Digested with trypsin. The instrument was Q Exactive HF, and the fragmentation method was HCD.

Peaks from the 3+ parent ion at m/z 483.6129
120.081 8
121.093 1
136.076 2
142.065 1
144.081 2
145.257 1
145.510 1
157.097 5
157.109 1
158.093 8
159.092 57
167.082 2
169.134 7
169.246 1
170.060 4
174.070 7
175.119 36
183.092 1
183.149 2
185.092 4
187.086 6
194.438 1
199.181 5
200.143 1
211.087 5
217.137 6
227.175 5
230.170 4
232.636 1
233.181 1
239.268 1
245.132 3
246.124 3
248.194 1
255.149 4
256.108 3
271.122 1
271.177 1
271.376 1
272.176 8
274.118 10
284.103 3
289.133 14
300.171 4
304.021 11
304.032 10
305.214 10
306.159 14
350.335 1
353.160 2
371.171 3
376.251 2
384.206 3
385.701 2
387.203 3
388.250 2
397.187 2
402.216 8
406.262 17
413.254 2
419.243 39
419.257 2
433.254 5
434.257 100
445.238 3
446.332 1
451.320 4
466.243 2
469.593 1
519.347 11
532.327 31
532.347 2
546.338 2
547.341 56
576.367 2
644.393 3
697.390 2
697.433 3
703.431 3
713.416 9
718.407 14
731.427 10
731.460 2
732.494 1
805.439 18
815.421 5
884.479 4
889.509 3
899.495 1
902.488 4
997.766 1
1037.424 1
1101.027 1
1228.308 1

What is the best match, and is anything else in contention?
[TMTpro]-ELPSWILMR (firm, 99%)

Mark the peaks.
  434.257 b1
  159.092 Imm-W
  547.341 b2
  419.243 y3
  175.119 y1
  532.327 y4
  805.439 y6
  406.262 a1
  718.407 y5
  306.159 y2
  289.133 y2-NH3
  519.347 a2
  731.427 b4
  274.118 int SW
  305.214 cleaved tag
  713.416 b4-H2O
  158.093 y1-NH3
  402.216 y3-NH3
  272.176 int WI-CO
  217.137 int LM-CO
  227.175 int IL
  157.097 int PS-CO
  199.181 int IL-CO
  300.171 int WI
  884.479 y7-H2O
  185.092 int PS
  902.488 y7
  387.203 int SWI
  644.393 b3
  703.431 a4
  245.132 int LM
  371.171 int PSW
  246.124 int SW-CO
  256.108 int SW-H2O
  167.082 int PS-H2O
  413.254 int WIL
  353.160 int PSW-H2O
  157.109 y1-H2O
  899.495 b5-H2O

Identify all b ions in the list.
b1, b2, b3 and b4.

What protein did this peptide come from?
ATP synthase F(0) complex subunit f, mitochondrial (Atp5mf, D3ZAF6), residues 19 to 27; the same sequence is also encoded elsewhere (other genes: 2).